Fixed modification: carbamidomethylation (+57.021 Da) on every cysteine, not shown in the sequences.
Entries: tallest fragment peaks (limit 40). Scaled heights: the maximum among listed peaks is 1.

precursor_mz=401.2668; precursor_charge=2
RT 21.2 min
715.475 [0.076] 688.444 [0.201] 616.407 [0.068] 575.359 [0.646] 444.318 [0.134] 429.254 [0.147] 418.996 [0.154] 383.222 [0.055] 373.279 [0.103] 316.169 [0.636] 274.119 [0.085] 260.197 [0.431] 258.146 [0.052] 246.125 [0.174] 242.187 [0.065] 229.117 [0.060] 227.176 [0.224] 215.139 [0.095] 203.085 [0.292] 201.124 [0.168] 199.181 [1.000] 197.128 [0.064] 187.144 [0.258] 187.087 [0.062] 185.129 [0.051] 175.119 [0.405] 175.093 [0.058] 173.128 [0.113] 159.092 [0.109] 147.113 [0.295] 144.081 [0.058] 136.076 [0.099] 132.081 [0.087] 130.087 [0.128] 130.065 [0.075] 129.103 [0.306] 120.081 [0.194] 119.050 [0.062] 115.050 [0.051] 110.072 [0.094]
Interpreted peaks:
- y1, 147.113
- y2, 260.197
- y3, 373.279
- y4, 444.318
- y5, 575.359
- y6, 688.444
- b2, 227.176
- b4, 429.254
- y1-18, 129.103
- y1-17, 130.087
- y2-18, 242.187
- a2, 199.181
- AI internal, 185.129
- MA internal, 203.085
- IMA internal, 316.169
What it could be:
* LIMAIIK: 99%
Modified residues: none
Theoretical neutral mass: 800.5194 Da
Precursor error: -0.4 ppm
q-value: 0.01
Measured neutral mass: 800.519 Da

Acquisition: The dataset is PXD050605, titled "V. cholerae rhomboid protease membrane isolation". The biological material was derived from Vibrio cholerae O1 biovar El Tor str. N16961. Sample details: strain: N16961; material: membrane fraction; fraction: gel band 10. Proteins were digested with trypsin. The mass spectrometer was Orbitrap Fusion Lumos.